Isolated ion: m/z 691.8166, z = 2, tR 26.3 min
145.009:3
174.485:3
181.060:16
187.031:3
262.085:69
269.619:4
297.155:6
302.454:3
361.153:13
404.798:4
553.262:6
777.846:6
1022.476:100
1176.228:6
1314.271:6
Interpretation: NM(ox)VPGESVYNEK
Probability: 90%
PTMs: oxidation on M2; Chemical formula: C58H91N15O22S; Precursor error: +0.2 ppm; Bond coverage: 3 of 11; Measured neutral mass: 1381.619 Da
Explained peaks: y9 = 1022.476; b2 = 262.085; b3 = 361.153; y4 = 553.262; b3-CH4SO = 297.155

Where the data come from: The material is from Paramecium tetraurelia. Proteins were proteolysed with trypsin. Run on timsTOF Pro 2.